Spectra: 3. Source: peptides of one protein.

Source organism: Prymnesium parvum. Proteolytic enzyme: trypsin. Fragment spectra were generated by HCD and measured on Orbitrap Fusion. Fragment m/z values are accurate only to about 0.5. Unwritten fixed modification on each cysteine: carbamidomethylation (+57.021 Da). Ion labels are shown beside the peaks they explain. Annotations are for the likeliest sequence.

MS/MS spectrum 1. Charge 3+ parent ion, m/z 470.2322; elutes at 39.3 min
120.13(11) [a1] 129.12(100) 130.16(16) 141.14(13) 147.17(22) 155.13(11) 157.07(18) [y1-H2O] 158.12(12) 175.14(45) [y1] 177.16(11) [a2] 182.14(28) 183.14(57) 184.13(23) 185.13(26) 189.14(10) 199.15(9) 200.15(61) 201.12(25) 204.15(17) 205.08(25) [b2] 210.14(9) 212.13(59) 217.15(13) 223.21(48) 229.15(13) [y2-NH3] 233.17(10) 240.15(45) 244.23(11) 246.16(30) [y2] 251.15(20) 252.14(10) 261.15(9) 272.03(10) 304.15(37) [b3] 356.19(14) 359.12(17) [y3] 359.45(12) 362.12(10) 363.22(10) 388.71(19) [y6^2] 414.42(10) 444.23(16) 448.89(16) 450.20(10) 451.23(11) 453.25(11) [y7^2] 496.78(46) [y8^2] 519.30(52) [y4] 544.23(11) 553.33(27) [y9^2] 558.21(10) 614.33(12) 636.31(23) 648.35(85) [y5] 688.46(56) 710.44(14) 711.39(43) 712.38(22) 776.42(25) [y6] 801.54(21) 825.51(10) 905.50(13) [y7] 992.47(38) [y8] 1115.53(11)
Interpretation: M[+15.9949]GVLSEKECIAR
P(correct): 0.99

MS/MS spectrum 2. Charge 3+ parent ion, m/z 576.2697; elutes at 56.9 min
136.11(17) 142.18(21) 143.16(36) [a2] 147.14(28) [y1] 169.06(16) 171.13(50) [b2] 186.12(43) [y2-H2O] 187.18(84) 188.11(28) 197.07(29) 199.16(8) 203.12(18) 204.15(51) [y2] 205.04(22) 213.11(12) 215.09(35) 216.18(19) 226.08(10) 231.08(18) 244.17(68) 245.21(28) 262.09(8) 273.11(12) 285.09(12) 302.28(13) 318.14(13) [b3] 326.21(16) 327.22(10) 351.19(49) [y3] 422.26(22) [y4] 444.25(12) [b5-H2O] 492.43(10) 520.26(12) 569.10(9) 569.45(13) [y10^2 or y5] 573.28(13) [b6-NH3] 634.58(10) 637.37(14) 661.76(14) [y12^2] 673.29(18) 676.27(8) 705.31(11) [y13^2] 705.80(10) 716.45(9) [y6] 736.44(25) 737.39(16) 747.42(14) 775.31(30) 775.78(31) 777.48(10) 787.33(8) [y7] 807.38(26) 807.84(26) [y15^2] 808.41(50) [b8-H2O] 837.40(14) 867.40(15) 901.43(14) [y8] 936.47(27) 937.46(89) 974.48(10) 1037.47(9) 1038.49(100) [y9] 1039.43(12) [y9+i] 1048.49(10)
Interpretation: LGM[+15.9949]SGQVHNAM[+15.9949]FAFGK
P(correct): 0.99

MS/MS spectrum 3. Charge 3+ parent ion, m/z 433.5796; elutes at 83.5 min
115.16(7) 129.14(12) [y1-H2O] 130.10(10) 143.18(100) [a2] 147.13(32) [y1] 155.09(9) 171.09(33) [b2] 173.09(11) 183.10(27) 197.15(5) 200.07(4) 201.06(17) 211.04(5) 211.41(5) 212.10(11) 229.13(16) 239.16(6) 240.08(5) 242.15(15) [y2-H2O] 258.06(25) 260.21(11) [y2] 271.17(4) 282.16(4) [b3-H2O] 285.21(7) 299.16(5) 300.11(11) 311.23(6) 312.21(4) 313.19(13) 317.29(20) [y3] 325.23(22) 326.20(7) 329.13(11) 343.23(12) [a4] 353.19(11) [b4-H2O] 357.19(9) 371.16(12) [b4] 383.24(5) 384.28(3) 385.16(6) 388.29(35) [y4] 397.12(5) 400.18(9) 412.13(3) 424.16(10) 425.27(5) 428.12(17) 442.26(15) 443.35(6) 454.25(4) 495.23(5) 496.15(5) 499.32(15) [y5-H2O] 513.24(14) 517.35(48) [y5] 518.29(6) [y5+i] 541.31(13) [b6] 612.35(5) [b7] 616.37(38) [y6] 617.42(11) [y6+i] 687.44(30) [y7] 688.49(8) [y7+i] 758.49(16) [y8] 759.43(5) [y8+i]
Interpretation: AVEAGLAAVEAGIK
P(correct): 0.99

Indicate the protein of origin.
GS catalytic domain-containing protein (AB1Y20_014018, A0AB34II45).

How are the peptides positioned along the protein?
LGMSGQVHNAMFAFGK (102-117), MGVLSEKECIAR (579-590), AVEAGLAAVEAGIK (630-643).

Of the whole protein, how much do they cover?
They cover 6% of the protein, 42 of its 707 residues.